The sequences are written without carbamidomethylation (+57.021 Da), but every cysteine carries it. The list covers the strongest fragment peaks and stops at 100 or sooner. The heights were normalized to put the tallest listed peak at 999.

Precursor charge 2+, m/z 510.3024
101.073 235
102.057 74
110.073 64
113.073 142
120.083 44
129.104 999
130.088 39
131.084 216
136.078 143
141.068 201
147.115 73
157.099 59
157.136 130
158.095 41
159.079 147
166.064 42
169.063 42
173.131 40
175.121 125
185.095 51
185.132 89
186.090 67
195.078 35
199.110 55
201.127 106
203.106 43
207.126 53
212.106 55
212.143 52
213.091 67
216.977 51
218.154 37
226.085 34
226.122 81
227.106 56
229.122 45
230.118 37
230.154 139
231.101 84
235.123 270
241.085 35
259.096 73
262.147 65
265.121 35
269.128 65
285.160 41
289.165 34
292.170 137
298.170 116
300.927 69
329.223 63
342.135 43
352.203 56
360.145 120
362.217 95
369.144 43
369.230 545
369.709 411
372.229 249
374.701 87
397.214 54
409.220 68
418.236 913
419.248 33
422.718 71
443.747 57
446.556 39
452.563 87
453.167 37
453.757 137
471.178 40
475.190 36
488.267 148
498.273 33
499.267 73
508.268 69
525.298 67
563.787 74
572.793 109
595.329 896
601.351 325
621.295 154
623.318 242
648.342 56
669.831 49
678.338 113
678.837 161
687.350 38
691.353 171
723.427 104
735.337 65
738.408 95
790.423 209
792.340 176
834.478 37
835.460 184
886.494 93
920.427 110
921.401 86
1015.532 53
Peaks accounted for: y1 at 175.12 | y5 at 488.27 | y6 at 601.35 | y7 at 738.41 | y7²⁺ at 369.71 | y8 at 835.46 | y8²⁺ at 418.24 | y9²⁺ at 453.76 | b2 at 185.13 | b4 at 419.25 | y1-NH3 at 158.10 | a2 at 157.14 | imm(H) at 110.07
Call: IAPHLNAAGR, very likely, 90%
Mods: none
Formula: C44H74N16O12
Calculated mass: 1018.5672 Da
Precursor mass error: +22.6 ppm
Explained intensity: 22%
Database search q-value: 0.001
From protein: Single-stranded-DNA-specific exonuclease RecJ (recJ, A0A291KE20)
Another precursor seems to contribute: TKVGFDPQK [z=2] - y1 at 147.12 | b2 at 230.15 | b3 at 329.22 | y3 at 372.23 | b6 at 648.34 | y6 at 691.35 | y7 at 790.42

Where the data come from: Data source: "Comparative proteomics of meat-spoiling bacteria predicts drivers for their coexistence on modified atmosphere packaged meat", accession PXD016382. The peptides come from proteins digested with trypsin. Instrument and fragmentation method: Q Exactive HF-X, HCD.